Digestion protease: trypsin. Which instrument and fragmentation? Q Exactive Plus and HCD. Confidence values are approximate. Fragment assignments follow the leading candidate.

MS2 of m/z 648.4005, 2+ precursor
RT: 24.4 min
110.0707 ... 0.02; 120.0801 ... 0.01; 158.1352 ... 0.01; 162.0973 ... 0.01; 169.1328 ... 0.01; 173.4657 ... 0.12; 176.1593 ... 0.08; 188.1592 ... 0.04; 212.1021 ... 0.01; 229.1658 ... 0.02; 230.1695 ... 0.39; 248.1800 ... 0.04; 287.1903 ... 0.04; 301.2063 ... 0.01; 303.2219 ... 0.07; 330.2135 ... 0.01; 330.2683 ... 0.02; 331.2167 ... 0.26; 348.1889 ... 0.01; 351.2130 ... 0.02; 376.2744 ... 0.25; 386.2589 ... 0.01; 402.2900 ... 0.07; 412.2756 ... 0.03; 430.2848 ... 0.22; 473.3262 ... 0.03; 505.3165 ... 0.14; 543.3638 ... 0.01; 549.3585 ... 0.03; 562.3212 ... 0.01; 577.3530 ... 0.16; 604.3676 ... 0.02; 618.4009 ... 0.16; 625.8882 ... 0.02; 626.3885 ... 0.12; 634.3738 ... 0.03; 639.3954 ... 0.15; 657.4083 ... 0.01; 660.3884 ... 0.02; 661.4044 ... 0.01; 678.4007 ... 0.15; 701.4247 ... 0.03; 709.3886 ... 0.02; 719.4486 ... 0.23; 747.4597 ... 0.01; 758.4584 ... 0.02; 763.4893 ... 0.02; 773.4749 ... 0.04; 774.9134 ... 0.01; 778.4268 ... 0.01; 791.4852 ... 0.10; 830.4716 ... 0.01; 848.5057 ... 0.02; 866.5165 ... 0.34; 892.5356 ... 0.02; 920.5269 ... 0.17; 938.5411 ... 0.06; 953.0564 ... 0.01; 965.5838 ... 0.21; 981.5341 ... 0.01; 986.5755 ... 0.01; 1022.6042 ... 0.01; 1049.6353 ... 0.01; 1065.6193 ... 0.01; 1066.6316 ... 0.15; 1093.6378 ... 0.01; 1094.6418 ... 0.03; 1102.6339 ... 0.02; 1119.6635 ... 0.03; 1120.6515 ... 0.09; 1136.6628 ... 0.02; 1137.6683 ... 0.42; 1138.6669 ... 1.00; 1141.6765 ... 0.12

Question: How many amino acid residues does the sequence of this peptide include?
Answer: The peptide has 7 residues.

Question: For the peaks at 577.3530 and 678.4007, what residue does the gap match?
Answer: The gap equals 101.0477 and corresponds to threonine (T), which has a residue mass of 101.0477.

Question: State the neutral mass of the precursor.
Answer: The expression (m/z − 1.00728) × 2 evaluates to 1294.786 Da.

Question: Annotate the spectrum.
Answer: 376.2744 y1 | 505.3165 y2 | 618.4009 y3 | 719.4486 y4 | 866.5165 y5 | 965.5838 y6 | 331.2167 b1 | 430.2848 b2 | 577.3530 b3 | 678.4007 b4 | 791.4852 b5 | 920.5269 b6 | 848.5057 y5-H2O | 412.2756 b2-H2O | 660.3884 b4-H2O | 773.4749 b5-H2O | 303.2219 a1 | 402.2900 a2 | 549.3585 a3 | 763.4893 a5 | 892.5356 a6 | 639.3954 p-H2O++ | 348.1889 VFT internal | 120.0801 imm(F) | 230.1695 cleaved tag

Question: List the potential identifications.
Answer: [+229.1629]-TVFTLEK[+229.1629]
Conf.: 0.85
Other contenders: [+229.1629]-TVFTIEK[+229.1629], 0.10
These differ only by I and L, which have the same mass.

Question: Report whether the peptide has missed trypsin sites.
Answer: No missed sites.